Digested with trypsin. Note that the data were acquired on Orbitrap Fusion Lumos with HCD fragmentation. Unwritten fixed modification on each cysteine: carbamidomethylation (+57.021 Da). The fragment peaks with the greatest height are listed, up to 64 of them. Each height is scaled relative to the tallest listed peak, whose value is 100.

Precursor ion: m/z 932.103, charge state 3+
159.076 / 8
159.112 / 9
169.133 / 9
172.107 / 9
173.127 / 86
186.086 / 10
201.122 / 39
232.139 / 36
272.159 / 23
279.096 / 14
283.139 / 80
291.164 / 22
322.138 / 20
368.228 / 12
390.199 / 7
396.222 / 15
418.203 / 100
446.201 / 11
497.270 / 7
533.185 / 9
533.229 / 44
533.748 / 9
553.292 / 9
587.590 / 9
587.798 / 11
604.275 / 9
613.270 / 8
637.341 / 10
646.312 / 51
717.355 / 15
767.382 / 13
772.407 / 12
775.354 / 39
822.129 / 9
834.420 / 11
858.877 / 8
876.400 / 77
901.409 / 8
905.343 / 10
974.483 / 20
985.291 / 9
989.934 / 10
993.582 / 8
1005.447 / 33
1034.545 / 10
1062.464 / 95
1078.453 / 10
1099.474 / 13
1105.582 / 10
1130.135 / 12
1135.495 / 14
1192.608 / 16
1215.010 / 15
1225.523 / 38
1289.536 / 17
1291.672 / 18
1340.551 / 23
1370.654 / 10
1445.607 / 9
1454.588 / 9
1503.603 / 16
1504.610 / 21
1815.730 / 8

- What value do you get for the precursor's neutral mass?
  2793.287 Da, i.e. (m/z − 1.00728) × 3.

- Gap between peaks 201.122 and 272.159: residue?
  The gap amounts to 71.037; the matching residue is alanine (A) at residue mass 71.037.

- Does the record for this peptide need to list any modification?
  No modification to report.

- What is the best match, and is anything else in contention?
    TVAMLNHPGIASVYDYGETELDGEGR: 99%

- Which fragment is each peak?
  internal AS 159.076, a2 173.127, b2 201.122, y2 232.139, b3 272.159, internal YD 279.096, y4 418.203, y5 533.229, b11^2 553.292, b12-H2O^2 587.798, y11^2 613.270, b13-H2O^2 637.341, y6 646.312, b7 767.382, y7 775.354, y8 876.400, y9 1005.447, b10 1034.545, y10 1062.464, b11 1105.582, b12 1192.608, y11 1225.523, b13 1291.672, y12 1340.551, y13 1503.603, y13 iso1 1504.610

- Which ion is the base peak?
  Peak m/z 418.203 -> y4: the last 4 residues (GEGR), charge 1+.

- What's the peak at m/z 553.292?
  The identity of the m/z 553.292 peak is b11^2: the first 11 residues (TVAMLNHPGIA), charge 2+.

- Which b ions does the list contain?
  b2, b3, b7, b10, b11, b12 and b13.

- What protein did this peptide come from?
  non-specific serine/threonine protein kinase (pknA, I7F4E4), residues 64 to 89.